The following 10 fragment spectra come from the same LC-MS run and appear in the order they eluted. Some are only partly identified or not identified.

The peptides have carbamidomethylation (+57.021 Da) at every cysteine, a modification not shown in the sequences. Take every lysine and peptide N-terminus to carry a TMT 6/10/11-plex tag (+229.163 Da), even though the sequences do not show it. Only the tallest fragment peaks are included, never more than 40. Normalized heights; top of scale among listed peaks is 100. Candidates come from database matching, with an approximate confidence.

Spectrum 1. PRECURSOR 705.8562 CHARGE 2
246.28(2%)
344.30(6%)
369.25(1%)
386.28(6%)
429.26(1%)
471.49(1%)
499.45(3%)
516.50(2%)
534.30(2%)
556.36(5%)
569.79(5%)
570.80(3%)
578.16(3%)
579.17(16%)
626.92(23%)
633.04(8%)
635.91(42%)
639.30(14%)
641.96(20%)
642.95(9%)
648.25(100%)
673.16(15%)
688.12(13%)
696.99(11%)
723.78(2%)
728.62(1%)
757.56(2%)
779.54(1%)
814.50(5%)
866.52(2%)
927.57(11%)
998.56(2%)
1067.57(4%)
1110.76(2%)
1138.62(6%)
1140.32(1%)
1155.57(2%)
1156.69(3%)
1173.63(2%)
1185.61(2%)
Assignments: 246.28 y(2) +AR | 386.28 b(1) +R | 499.45 b(2) +L | 556.36 b(3) +G | 998.56 b(9) | 429.26 y(5)-98 | 516.50 y(6)-98 | 757.56 y(9)-98 | 814.50 y(10)-98 | 927.57 y(11)-98 | 779.54 b(6)-18 | 866.52 b(7)-18 | 1067.57 b(10)-98 | 1138.62 b(11)-98 | 569.79 b(11)-98^2+ | 696.99 p-18^2+
Proposed sequence: RLGPGSSGGS[Phospho]AR
Match confidence: 0.90
Close rivals: RLGPGS[Phospho]SGGSAR - 0.05
The doubt is over which residue is modified.
Taxon: Homo sapiens

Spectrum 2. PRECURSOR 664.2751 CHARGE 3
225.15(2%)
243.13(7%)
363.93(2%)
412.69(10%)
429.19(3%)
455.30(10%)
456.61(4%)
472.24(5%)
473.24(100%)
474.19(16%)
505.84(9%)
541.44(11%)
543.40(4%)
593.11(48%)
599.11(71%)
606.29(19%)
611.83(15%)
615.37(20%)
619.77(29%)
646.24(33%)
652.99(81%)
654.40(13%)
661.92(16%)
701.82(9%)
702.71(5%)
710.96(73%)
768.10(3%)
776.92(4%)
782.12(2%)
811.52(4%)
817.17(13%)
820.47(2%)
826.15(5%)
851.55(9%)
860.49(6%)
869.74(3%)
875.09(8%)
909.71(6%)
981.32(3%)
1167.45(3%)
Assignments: 243.13 y(2) +SH | 429.19 y(4) +GE | 981.32 y(9) | 1167.45 y(11) +GE | 710.96 y(13)^2+ +PR | 505.84 b(7)^2+ | 541.44 b(8)^2+ +A | 875.09 b(14)^2+ | 225.15 y(2)-18 | 661.92 y(13)-98^2+ | 701.82 y(13)-18^2+ | 473.24 b(3)-98 | 363.93 b(5)-98^2+ | 456.61 b(7)-98^2+ | 619.77 b(10)-98^2+ | 826.15 b(14)-98^2+ | 869.74 b(15)-98^2+ | 474.19 b(3)-98 M+1
Proposed sequence: SSS[Phospho]PRGEASS[Phospho]LNGESH
Match confidence: 0.55
Close rivals: SSS[Phospho]PRGEAS[Phospho]SLNGESH - 0.30; S[Phospho]SSPRGEASS[Phospho]LNGESH - 0.05
The doubt is over which residue is modified.
Taxon: Homo sapiens

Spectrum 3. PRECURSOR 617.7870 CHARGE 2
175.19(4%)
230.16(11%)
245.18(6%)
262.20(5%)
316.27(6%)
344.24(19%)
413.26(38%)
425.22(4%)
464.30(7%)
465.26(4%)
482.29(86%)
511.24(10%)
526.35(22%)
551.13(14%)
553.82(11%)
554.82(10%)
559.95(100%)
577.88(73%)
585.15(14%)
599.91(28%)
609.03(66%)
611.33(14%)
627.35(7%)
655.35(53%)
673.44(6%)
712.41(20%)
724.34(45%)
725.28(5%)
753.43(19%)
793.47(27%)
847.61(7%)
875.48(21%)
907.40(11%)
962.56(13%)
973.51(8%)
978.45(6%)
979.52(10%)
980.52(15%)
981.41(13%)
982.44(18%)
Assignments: 175.19 y(1) +R | 262.20 y(2) +S | 425.22 y(3) +Y | 482.29 y(4) +G | 611.33 y(5) +E | 724.34 y(6) +L | 344.24 b(1) +N | 511.24 b(2) +S[Phospho] | 753.43 b(4) +LE | 973.51 b(6) +GY | 245.18 y(2)-17 | 464.30 y(4)-18 | 793.47 y(7)-98 | 413.26 b(2)-98 | 526.35 b(3)-98 | 655.35 b(4)-98 | 712.41 b(5)-98 | 875.48 b(6)-98 | 962.56 b(7)-98 | 316.27 a(1) | 609.03 p-18^2+ | 725.28 y(6) M+1
Proposed sequence: NS[Phospho]LEGYSR
Match confidence: 0.99
Taxon: Homo sapiens

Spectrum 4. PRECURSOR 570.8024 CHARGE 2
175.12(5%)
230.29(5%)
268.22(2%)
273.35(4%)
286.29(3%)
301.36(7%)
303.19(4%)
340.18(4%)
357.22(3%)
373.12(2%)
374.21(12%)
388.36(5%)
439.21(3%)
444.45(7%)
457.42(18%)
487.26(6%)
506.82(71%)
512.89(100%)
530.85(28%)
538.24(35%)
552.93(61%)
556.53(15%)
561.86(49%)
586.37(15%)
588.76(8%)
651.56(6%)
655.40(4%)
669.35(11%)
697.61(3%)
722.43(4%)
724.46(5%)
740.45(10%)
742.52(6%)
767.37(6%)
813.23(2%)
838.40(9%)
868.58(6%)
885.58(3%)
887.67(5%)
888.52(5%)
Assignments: 175.12 y(1) +R | 303.19 y(2) +Q | 374.21 y(3) +A | 487.26 y(4) +L | 586.37 y(5) +V | 388.36 b(2) +AS | 767.37 b(5) +S[Phospho]VL | 838.40 b(6) +A | 357.22 y(3)-17 | 655.40 y(6)-98 | 742.52 y(7)-98 | 457.42 b(3)-98 | 669.35 b(5)-98 | 740.45 b(6)-98 | 868.58 b(7)-98 | 273.35 a(1) | 561.86 p-18^2+
Proposed sequence: ASS[Phospho]VLAQR
Match confidence: 0.98
Taxon: Homo sapiens

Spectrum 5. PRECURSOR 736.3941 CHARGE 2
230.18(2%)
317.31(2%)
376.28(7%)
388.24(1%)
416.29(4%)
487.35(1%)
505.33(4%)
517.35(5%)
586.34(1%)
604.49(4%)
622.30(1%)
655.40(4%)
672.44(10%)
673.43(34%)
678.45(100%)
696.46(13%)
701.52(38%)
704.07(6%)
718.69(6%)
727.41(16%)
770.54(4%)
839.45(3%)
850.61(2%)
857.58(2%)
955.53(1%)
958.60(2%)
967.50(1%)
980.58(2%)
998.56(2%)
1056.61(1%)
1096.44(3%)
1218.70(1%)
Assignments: 376.28 y(1) +K | 505.33 y(2) +E | 701.52 y(4) +PV | 416.29 b(2) +SV | 517.35 b(3) +T | 967.50 b(7) | 1096.44 b(8) +E | 857.58 y(6)-98 | 958.60 y(7)-98 | 673.43 b(5)-98 | 998.56 b(8)-98 | 727.41 p-18^2+
Proposed sequence: SVTSS[Phospho]PVEK
Match confidence: 0.85
Close rivals: SVTS[Phospho]SPVEK - 0.15
The doubt is over which residue is modified.
Taxon: Homo sapiens

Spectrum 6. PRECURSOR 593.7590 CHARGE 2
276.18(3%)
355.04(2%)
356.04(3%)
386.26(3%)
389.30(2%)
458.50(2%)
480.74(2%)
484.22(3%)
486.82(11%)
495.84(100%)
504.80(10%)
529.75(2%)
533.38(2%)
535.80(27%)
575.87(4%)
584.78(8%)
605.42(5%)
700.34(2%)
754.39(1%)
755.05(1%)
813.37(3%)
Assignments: 276.18 y(2) +TR | 389.30 y(3) +I | 484.22 b(2) +SS[Phospho] | 605.42 y(5)-98 | 386.26 b(2)-98 | 533.38 b(3)-98 | 700.34 b(4)-98 | 813.37 b(5)-98 | 584.78 p-18^2+
Proposed sequence: SS[Phospho]FS[Phospho]ITR
Match confidence: 0.50
Close rivals: S[Phospho]SFS[Phospho]ITR - 0.40
The doubt is over which residue is modified.
Taxon: Homo sapiens

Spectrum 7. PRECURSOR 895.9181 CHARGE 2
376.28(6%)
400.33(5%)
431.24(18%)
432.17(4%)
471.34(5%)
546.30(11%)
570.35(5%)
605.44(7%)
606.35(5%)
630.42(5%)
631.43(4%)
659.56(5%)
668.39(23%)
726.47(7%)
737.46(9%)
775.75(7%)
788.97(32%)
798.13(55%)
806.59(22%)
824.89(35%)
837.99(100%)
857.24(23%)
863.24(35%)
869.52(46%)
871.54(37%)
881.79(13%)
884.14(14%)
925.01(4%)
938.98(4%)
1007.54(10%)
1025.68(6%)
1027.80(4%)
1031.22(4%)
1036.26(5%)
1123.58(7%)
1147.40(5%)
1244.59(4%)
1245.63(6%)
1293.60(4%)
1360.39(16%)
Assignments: 431.24 y(3) +QQR | 546.30 y(4) +D | 659.56 y(5) +L | 869.52 y(7) +PL | 1123.58 y(9) +SS[Phospho] | 1293.60 y(11) +AV | 668.39 b(4) | 1245.63 b(9) | 1025.68 y(9)-98 | 400.33 b(2)-98 | 471.34 b(3)-98 | 570.35 b(4)-98 | 737.46 b(5)-18 | 432.17 y(3) M+1
Proposed sequence: TS[Phospho]AVSS[Phospho]PLLDQQR
Match confidence: 0.75
Close rivals: T[Phospho]SAVSS[Phospho]PLLDQQR - 0.10; TS[Phospho]AVS[Phospho]SPLLDQQR - 0.10
The doubt is over which residue is modified.
Taxon: Homo sapiens

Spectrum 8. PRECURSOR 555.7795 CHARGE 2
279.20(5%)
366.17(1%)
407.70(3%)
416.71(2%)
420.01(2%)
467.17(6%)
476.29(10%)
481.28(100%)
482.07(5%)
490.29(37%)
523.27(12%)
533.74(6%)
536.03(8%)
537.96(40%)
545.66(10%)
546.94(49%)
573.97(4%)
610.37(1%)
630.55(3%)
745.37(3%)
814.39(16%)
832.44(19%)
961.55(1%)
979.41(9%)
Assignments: 279.20 y(2) +FL | 366.17 y(3) +S | 481.28 y(4) +D | 630.55 b(4) | 745.37 b(5) +D | 832.44 b(6) +S | 979.41 b(7) +F | 814.39 b(6)-18 | 961.55 b(7)-18 | 546.94 p-18^2+
Proposed sequence: AEAEDSFL
Match confidence: 0.99
Taxon: Homo sapiens

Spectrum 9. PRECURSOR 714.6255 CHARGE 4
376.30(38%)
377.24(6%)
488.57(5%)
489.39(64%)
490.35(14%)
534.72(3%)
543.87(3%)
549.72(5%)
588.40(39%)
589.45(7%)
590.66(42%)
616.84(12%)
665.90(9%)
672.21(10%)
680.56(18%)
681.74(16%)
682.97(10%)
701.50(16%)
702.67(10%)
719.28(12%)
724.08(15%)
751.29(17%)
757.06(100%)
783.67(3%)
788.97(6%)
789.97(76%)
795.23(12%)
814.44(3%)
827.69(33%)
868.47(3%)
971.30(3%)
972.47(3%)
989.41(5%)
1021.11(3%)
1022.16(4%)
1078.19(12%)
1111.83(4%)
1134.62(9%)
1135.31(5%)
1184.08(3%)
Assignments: 376.30 y(1) +K | 489.39 y(2) +L | 588.40 y(3) +V | 701.50 y(4) +L | 814.44 y(5) +L | 1111.83 y(8) +PSL | 590.66 y(13)^3+ | 1078.19 b(16)^2+ | 719.28 b(16)^3+ | 1134.62 b(17)^2+ +L | 1184.08 b(18)^2+ +V | 789.97 b(18)^3+ | 827.69 b(19)^3+ +L | 989.41 b(7)-98 | 616.84 b(9)-98^2+ | 549.72 b(12)-98^3+ | 1135.31 b(18)-98^2+ | 665.90 b(9)^2+ or y(15)-18^3+ | 757.06 b(17)^3+ or b(18)-98^3+ | 377.24 y(1) M+1 | 490.35 y(2) M+1 | 589.45 y(3) M+1
Proposed sequence: TS[Phospho]SEEEDSRREEPSLLLVLK
Match confidence: 0.35
Close rivals: TSS[Phospho]EEEDSRREEPSLLLVLK - 0.35; T[Phospho]SSEEEDSRREEPSLLLVLK - 0.15; TSSEEEDS[Phospho]RREEPSLLLVLK - 0.10
The doubt is over which residue is modified.
Taxon: Homo sapiens

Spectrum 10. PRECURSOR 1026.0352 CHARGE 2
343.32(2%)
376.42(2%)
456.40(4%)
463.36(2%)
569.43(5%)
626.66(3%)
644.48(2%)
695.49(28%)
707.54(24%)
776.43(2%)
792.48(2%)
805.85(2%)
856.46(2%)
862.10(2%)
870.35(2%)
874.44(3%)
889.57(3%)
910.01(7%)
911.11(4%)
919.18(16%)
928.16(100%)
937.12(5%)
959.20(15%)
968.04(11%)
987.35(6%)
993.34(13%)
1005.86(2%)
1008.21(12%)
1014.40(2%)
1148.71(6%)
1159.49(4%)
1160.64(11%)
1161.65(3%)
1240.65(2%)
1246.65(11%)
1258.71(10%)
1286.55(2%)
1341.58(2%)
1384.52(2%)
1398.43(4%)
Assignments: 376.42 y(1) +K | 463.36 y(2) +S | 707.54 y(4) +PF | 874.44 y(5) +S[Phospho] | 1258.71 y(9) | 343.32 b(1) +L | 456.40 b(2) +L | 569.43 b(3) +L | 626.66 b(4) +G | 776.43 y(5)-98 | 856.46 y(5)-18 | 889.57 y(6)-98 | 1160.64 y(9)-98 | 1240.65 y(9)-18 | 695.49 b(5)-98 | 792.48 b(6)-98 | 1246.65 b(10)-98
Proposed sequence: LLLGS[Phospho]PSSLS[Phospho]PFSK
Match confidence: 0.98
Taxon: Homo sapiens

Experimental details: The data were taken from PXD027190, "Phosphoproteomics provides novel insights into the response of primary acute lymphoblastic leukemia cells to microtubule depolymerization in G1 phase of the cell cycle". The sample material stems from Homo sapiens. Experimental condition: strain: ALL-5 primary acute lymphoblastic leukemia cells; material: cells (G1 phase, elutriated); health: acute lymphoblastic leukemia; medium: Iscove's Modified Dulbecco's Medium with supplements; extract: phosphopeptide enriched (TiO2 and Fe-NTA). The protease used was trypsin. These spectra were measured on Orbitrap Fusion Lumos. Low-resolution MS/MS; allow 0.5 m/z on fragment masses.